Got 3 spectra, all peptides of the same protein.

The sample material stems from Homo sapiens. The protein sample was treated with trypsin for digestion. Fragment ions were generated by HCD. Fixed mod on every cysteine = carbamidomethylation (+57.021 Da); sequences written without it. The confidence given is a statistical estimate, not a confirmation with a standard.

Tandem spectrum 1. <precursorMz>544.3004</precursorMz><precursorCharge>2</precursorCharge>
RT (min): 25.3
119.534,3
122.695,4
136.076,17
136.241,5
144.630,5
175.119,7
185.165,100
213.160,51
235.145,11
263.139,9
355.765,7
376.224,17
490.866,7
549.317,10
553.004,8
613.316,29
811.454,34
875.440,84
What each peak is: 175.12: y1 +R, 613.32: y4 +YM(ox)K, 875.44: y6 +YV, 213.16: b2 +IV, 376.22: b3 +Y, 549.32: y4-CH4SO, 185.17: a2, 235.15: int. VY-CO, 263.14: int. VY, 136.08: immonium Y
Peptide call: IVYVYM(ox)KR (confidence 95%)

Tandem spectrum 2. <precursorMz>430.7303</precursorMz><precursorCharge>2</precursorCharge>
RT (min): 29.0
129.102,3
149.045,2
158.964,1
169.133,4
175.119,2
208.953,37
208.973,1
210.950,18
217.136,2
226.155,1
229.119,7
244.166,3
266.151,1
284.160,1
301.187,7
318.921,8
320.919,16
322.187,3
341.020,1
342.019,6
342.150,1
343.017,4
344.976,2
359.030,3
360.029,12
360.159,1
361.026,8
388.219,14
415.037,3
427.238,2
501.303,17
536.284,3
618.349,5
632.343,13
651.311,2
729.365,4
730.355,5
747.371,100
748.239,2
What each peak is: 244.17: y2 +PK, 301.19: y3 +G, 388.22: y4 +S, 501.30: y5 +I, 632.34: y6 +M, 747.37: y7 +N(deam), 229.12: b2 +IN(deam), 360.16: b3 +M, 129.10: y1-H2O, 226.16: y2-H2O, 284.16: y3-NH3, 729.37: y7-H2O, 342.15: b3-H2O
Peptide call: IN(deam)MISGPK (confidence 99%)

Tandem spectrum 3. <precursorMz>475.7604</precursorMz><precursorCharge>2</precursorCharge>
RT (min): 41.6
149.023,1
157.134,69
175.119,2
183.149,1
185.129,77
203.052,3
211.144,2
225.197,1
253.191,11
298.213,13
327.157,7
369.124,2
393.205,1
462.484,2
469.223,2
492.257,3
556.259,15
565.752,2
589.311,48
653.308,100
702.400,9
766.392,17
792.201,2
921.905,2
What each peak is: 175.12: y1 +R, 469.22: y3 +FM(ox), 556.26: y4 +S, 653.31: y5 +P, 327.16: y5++, 766.39: y6 +L, 185.13: b2 +AI, 298.21: b3 +L, 492.26: y4-CH4SO, 589.31: y5-CH4SO, 157.13: a2, 183.15: int. LP-CO, 211.14: int. LP
Peptide call: AILPSFM(ox)R (confidence 99%)

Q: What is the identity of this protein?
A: Protein SSX3 (SSX3, Q99909).

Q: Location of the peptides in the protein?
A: IVYVYMKR (46-53), AILPSFMR (65-72), INMISGPK (151-158).

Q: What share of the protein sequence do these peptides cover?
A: Of 188 residues, they cover 24 (13%).